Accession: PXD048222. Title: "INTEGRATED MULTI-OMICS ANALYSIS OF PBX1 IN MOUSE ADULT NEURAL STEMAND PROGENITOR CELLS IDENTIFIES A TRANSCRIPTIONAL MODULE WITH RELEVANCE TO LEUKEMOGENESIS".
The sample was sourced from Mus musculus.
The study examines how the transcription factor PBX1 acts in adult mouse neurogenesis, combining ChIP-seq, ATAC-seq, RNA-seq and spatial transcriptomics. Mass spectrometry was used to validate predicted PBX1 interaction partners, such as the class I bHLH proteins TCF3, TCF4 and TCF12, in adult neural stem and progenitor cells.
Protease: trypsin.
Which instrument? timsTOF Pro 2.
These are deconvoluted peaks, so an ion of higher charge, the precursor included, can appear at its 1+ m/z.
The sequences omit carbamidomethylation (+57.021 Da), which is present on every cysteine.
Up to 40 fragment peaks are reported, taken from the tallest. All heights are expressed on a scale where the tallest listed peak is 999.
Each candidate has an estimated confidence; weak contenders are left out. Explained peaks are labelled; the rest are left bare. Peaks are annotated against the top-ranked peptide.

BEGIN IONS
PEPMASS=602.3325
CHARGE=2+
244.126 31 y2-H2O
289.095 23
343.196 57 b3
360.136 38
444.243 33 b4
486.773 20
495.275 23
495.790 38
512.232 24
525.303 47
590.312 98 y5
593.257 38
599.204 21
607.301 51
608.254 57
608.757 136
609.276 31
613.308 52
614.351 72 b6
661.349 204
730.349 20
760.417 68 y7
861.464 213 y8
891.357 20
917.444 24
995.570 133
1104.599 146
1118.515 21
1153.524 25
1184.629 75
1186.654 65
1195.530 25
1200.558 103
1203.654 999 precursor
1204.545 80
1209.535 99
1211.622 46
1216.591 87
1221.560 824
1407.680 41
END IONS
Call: VKDTIGSQLDK
Assignment confidence: probable, 90%
PTMs: none
Formula: C51H90N14O19
Mass error: -0.2 ppm
Matched intensity: 37%
Bond coverage: 3 of 10
Source protein: Zinc finger homeobox protein 3 (Zfhx3, Q61329)
Protein positions: 3060-3070
Protein's organism: Mus musculus
Neutral mass: 1202.650 Da
Order taken from the database: V1-D3, I5-G6, S7-K11